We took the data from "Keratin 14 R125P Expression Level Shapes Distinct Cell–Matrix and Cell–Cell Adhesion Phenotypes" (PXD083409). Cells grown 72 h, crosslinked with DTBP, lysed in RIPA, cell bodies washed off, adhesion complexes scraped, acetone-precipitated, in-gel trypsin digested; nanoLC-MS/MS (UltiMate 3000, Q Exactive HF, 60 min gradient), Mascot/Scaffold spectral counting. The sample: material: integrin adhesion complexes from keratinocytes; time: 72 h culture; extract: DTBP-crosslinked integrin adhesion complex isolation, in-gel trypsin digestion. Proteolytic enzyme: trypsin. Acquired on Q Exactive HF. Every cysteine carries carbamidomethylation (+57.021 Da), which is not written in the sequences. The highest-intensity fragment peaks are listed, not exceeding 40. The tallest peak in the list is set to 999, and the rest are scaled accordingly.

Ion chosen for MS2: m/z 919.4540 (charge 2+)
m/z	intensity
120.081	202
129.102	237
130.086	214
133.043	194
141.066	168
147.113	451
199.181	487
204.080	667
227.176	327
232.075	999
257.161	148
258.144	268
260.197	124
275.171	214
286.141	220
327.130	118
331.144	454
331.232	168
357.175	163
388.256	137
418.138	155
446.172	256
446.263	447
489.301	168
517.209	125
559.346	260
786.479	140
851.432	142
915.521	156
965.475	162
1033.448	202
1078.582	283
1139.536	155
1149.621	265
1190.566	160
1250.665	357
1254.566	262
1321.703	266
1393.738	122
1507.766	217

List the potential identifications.
CAVDAATAYENILN(deam)AIK [very high]

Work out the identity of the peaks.
232.075 (b2+), 204.080 (a2+), 199.181 (internal-IL-CO), 331.144 (b3+), 147.113 (y1+), 446.263 (y4+), 1250.665 (y11+), 227.176 (internal-IL), 1078.582 (y9+), 1321.703 (y12+), 1149.621 (y10+), 559.346 (y5+), 446.172 (b4+), 129.102 (y1-H2O+), 286.141 (internal-AVD), 1507.766 (y14+), 130.086 (y1-NH3+), 133.043 (a1+), 331.232 (y3+), 357.175 (internal-ENI), 915.521 (y8+), 786.479 (y7+), 517.209 (b5+), 260.197 (y2+)

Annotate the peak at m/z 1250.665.
The ion y11+ accounts for m/z 1250.665: the last 11 residues (TAYENILNAIK), charge 1+.

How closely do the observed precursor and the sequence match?
We calculate m/z 919.4537, so the error is +0.4 ppm.

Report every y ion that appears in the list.
y1, y2, y3, y4, y5, y7, y8, y9, y10, y11, y12 and y14.

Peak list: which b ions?
b2, b3, b4 and b5.